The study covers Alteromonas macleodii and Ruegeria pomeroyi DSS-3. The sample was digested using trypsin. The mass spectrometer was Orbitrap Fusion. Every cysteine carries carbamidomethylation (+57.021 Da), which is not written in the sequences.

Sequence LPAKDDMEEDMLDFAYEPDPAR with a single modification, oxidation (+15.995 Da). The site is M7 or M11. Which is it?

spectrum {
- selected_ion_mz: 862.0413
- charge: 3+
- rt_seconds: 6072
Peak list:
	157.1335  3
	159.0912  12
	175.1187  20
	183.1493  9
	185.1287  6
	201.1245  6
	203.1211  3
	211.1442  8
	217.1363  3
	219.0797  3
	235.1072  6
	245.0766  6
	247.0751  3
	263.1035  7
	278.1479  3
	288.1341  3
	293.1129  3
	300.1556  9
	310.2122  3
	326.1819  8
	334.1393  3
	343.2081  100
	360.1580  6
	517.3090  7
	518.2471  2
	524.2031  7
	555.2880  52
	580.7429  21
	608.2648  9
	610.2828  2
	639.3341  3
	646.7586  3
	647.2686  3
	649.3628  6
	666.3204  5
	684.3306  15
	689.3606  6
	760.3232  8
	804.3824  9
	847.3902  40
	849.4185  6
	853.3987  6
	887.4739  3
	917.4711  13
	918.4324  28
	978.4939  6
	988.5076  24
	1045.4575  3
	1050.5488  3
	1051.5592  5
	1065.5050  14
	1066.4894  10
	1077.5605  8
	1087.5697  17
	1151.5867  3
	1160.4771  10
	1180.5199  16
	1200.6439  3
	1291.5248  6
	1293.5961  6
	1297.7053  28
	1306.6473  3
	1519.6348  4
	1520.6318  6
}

Agreement with b10++ at 580.7429, b9 at 1045.4575 and b10 at 1160.4771 is found for M7 but not for M11. Position of the modification: M7. Written out: LPAKDDM[Oxidation]EEDMLDFAYEPDPAR.

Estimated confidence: very strong
Fragment matches:
343.2081 → y3
555.2880 → y5
847.3902 → y7
918.4324 → y8
580.7429 → b10++
175.1187 → y1
1180.5199 → y10
684.3306 → y6
1065.5050 → y9
1160.4771 → b10
183.1493 → a2
326.1819 → y3-NH3
211.1442 → b2
760.3232 → b13++
263.1035 → int. DF
1293.5961 → y11
235.1072 → int. AY
245.0766 → int. ED
360.1580 → int. DML
1520.6318 → b13 13C
1291.5248 → b11
666.3204 → y6-H2O
1519.6348 → b13
247.0751 → int. DM
334.1393 → int. DFA
293.1129 → int. YE
1045.4575 → b9
219.0797 → int. DM-CO
278.1479 → y5++